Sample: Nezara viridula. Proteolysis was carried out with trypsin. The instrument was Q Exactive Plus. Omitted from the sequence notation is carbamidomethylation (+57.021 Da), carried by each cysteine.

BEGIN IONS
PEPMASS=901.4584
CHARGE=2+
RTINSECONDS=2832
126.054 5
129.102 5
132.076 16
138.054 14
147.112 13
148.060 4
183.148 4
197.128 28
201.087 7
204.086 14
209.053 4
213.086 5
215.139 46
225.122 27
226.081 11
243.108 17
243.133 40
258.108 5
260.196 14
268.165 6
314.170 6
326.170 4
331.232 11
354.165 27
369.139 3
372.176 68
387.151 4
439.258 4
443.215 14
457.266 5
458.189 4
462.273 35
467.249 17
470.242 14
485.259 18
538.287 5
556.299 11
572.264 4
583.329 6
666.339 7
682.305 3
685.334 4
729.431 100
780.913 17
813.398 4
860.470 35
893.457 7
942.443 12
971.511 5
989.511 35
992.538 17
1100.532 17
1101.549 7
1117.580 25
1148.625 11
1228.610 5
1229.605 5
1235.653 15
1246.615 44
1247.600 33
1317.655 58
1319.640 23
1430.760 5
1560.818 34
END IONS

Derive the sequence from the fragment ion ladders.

A precursor at m/z 901.4584 with charge 2+ means a neutral mass of 1800.902 Da.

Reading the y ions from the C-terminus, with water plus a proton (19.018) as the start:
y1 147.112: +128.094 = K
y2 260.196: +113.084 = L/I
y3 331.232: +71.036 = A
y4 462.273: +131.041 = M
y? 729.431: +267.158 = a gap (residues unknown)
y? 860.470: +131.039 = M
y? 989.511: +129.041 = E
y? 1117.580: +128.069 = Q
y? 1246.615: +129.035 = E
y? 1317.655: +71.040 = A
MH+ exceeds the last y ion by 484.25, corresponding to a gap (residues unknown)

b ions read from the N-terminal end; the starting point is a proton (1.007):
b2 243.133: +242.126 = a gap that may be E + L/I, or K + N (this step gives no order)
b3 372.176: +129.043 = E
b4 485.259: +113.083 = L/I
b5 556.299: +71.040 = A
b6 685.334: +129.035 = E
b7 813.398: +128.064 = Q
b8 942.443: +129.045 = E

Together the steps give [242.126]ELAEQEM[267.158]MALK, with each open stretch written as its mass. L is written for L/I.

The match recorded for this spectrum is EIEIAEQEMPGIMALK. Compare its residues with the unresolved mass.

EI weighs 242.127, for the gap of 242.126.
PGI weighs 267.158, for the gap of 267.158.
Calculated mass 1800.900 Da; observed 1800.902 Da.

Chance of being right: 99%
Peak labels: y1-H2O = 129.102, y1 = 147.112, int(AE) = 201.087, a2 = 215.139, b2-H2O = 225.122, b2 = 243.133, int(EQ) = 258.108, y2 = 260.196, int(PGI) = 268.165, int(EIA) = 314.170, y3 = 331.232, b3-H2O = 354.165, int(EQE-H2O) = 369.139, b3 = 372.176, int(EQE) = 387.151, int(EIAE) = 443.215, a4 = 457.266, int(AEQE) = 458.189, y4 = 462.273, b4-H2O = 467.249, int(PGIMA) = 470.242, b4 = 485.259, b5-H2O = 538.287, b5 = 556.299, int(PGIMAL) = 583.329, b6 = 685.334, y7 = 729.431, b7 = 813.398, y8 = 860.470, b8 = 942.443, y9-H2O = 971.511, y9 = 989.511, y10-NH3 = 1100.532, y10 = 1117.580, y11-H2O = 1228.610, y11-NH3 = 1229.605, y11 = 1246.615, y12 = 1317.655